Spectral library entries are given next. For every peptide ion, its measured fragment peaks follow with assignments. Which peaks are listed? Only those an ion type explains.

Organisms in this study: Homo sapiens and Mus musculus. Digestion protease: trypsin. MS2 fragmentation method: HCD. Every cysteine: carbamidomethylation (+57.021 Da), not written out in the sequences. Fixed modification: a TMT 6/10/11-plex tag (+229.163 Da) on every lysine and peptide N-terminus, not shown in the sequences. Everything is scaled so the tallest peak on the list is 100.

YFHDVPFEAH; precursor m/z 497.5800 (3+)
792.388: 27 b4
600.274: 21 y5
540.301: 96 b2
503.225: 18 y4
396.697: 100 b4++
393.235: 41 b1
374.171: 25 int PFE
339.184: 33 b3++
245.127: 27 int PF
230.169: 21 cleaved tag
227.113: 32 y2
217.133: 28 int PF-CO
156.076: 82 y1
136.075: 15 imm. Y
120.080: 11 imm. F
110.071: 98 imm. H
Probability correct: 0.99

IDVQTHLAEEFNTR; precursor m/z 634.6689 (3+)
1117.543: 10 y9 13C
1116.546: 9 y9
979.484: 59 y8
866.400: 89 y7
849.376: 4 y7-NH3
795.362: 29 y6
786.456: 67 b5
768.446: 37 b5-H2O
758.461: 8 a5
685.408: 63 b4
683.367: 4 b10++
666.323: 20 y5
657.412: 8 a4
558.774: 4 y9++
557.350: 34 b3
554.826: 8 b8++ 13C
554.324: 6 b8++
537.278: 21 y4
529.354: 6 a3
518.803: 8 b7++
462.261: 24 b6++
458.281: 58 b2
453.255: 11 b6-H2O++
390.212: 4 y3
373.184: 6 y3-NH3
343.255: 8 b1
330.131: 4 int AEE
315.260: 5 a1
276.166: 5 y2
251.150: 9 int HL
239.114: 7 int TH
230.170: 22 cleaved tag
223.155: 8 int HL-CO
211.118: 11 int TH-CO
201.087: 4 int AE
175.119: 24 y1
120.080: 5 imm. F
110.071: 100 imm. H
Probability correct: 0.99

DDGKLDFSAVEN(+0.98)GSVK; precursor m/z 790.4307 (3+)
1267.665: 12 y10
1120.598: 6 y9
1033.572: 8 y8
962.530: 8 y7
955.532: 11 y14++
875.946: 22 b12++
863.466: 25 y6
818.431: 19 b11++
753.912: 19 b10++
734.423: 34 y5
704.378: 41 b9++
695.377: 7 b9-H2O++
668.860: 35 b8++
660.347: 14 b8-NH3++
659.856: 10 b8-H2O++
643.398: 6 int DGKL
625.344: 13 b7++
619.397: 72 y4
562.371: 8 y3
551.810: 100 b6++
494.296: 8 b5++
475.343: 15 y2
460.223: 27 b2
376.275: 59 y1
345.195: 15 b1
230.170: 87 cleaved tag
Probability correct: 0.99